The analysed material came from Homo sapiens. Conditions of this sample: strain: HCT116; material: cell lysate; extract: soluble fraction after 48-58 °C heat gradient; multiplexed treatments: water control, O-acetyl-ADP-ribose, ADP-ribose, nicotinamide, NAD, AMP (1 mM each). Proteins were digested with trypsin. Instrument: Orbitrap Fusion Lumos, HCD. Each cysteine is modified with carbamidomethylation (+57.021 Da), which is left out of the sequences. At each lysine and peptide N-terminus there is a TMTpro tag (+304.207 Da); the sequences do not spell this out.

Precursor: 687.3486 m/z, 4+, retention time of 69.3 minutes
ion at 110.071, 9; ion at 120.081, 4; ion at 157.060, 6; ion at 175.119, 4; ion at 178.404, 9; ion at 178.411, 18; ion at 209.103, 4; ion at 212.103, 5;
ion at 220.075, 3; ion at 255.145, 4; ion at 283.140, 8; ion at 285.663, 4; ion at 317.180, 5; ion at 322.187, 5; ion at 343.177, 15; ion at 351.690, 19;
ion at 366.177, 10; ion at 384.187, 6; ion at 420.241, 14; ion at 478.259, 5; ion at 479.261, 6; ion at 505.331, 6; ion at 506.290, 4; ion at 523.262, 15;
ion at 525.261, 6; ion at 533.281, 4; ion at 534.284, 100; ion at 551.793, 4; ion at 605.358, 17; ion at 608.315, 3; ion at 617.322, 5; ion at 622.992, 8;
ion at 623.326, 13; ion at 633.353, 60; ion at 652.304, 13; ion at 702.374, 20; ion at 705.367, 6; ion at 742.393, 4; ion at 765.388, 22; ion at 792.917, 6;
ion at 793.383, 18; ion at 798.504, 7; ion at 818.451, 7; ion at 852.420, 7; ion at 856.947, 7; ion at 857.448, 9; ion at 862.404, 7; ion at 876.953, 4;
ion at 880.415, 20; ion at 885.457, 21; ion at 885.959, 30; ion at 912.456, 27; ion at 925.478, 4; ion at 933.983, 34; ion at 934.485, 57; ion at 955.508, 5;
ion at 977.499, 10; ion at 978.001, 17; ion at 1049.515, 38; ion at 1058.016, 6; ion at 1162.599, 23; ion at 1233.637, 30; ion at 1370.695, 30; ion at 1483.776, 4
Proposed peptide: DNVCSPGGATIHALHFLESGGFR
Certainty: firm, 99%
Chemical formula: C114[13C]7H185N33[15N]2O36S; Calculated mass: 2745.3618 Da; Precursor mass error: +1.3 ppm; Intensity explained: 81%; Bonds covered: 19 of 22; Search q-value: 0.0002; Protein match: Pyrroline-5-carboxylate reductase 2 (PYCR2, Q96C36); Position in protein: 229-251; Measured neutral mass: 2745.365 Da
Matched peaks: 110.07 = imm H, 120.08 = imm F, 175.12 = y1, 209.10 = int HA, 212.10 = int PGG, 283.14 = int PGGA, 322.19 = y2, 384.19 = int PGGAT, 420.24 = b1, 506.29 = a2, 523.26 = y5, 525.26 = y9^2, 534.28 = b2, 605.36 = a3, 608.32 = y11-H2O^2, 617.32 = y11^2, 622.99 = y18^3, 623.33 = y18^3 iso1, 633.35 = b3, 652.30 = y6, 742.39 = y13^2, 765.39 = y7, 792.92 = y14^2, 793.38 = b4, 852.42 = a5, 856.95 = y16^2, 857.45 = y16^2 iso1, 862.40 = b5-H2O, 880.42 = b5, 885.46 = y17^2, 885.96 = y17^2 iso1, 912.46 = y8, 925.48 = y18-NH3^2, 933.98 = y18^2, 934.49 = y18^2 iso1, 977.50 = y19^2, 978.00 = y19^2 iso1, 1049.52 = y9, 1162.60 = y10, 1233.64 = y11, 1370.70 = y12, 1483.78 = y13